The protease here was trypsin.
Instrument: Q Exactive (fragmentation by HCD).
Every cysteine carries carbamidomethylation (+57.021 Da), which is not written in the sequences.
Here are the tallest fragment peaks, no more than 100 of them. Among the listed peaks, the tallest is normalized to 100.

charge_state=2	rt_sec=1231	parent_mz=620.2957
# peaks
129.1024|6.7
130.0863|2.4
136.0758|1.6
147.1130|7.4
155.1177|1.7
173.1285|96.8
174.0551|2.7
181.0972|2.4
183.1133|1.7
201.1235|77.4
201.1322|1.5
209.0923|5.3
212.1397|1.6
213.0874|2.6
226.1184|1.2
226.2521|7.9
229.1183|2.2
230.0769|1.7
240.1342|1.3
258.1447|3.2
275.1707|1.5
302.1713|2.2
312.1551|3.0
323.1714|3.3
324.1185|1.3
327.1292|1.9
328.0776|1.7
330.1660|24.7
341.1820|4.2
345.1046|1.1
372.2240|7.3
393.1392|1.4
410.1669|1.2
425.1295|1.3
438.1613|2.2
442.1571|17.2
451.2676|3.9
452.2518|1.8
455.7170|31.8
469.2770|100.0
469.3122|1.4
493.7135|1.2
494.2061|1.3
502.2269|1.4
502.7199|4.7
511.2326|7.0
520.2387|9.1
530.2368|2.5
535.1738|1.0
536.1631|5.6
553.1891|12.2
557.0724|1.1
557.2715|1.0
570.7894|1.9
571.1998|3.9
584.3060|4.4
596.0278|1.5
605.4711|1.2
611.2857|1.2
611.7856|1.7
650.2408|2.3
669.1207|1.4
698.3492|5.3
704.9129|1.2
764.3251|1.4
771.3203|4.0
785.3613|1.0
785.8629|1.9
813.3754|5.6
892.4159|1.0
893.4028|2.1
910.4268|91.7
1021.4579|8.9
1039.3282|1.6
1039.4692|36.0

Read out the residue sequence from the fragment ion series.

Neutral mass 1238.577 Da (precursor m/z 620.2957, 2+).

For the y series, read from the C-terminus and start from water plus a proton (19.018):
y1 147.1130: +128.0952 = K
y2 275.1707: +128.0577 = Q
y3 372.2240: +97.0533 = P
y4 469.2770: +97.0530 = P
y5 584.3060: +115.0290 = D
y6 698.3492: +114.0432 = N
y7 813.3754: +115.0262 = D
y8 910.4268: +97.0514 = P
y9 1039.4692: +129.0424 = E
Delta (MH+ - last y): 200.11 = possibly L/I + S, or T + V

For the b series, read from the N-terminus and start from a proton (1.007):
b2 201.1235: +200.1162 = possibly L/I + S, or T + V
b3 330.1660: +129.0425 = E
b(n) 771.3203: +441.1543 = a stretch of undetermined residues

From these steps alone: <200.1162>EPDNDPPQK.

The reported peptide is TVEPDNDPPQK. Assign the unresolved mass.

200.1162 Da is TV, whose residues add up to 200.116.
Calculated mass 1238.578 Da; observed 1238.577 Da.

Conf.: 0.99
Peak assignments: y1-H2O+ = 129.1024; y1-NH3+ = 130.0863; y1+ = 147.1130; a2+ = 173.1285; b2-H2O+ = 183.1133; b2+ = 201.1235; int PD = 213.0874; int PQ = 226.1184; int VE = 229.1183; int DN = 230.0769; y2-NH3+ = 258.1447; y2+ = 275.1707; a3+ = 302.1713; b3-H2O+ = 312.1551; int PPQ = 323.1714; int PDN = 327.1292; b3+ = 330.1660; int DND = 345.1046; y3+ = 372.2240; int PDND = 442.1571; y4-H2O+ = 451.2676; y4-NH3+ = 452.2518; y8++ = 455.7170; y4+ = 469.2770; y9-H2O++ = 511.2326; y9++ = 520.2387; y5+ = 584.3060; precursor-H2O++ = 611.2857; precursor-NH3++ = 611.7856; y6+ = 698.3492; b7+ = 771.3203; y7+ = 813.3754; y8-H2O+ = 892.4159; y8-NH3+ = 893.4028; y8+ = 910.4268; y9-H2O+ = 1021.4579; y9+ = 1039.4692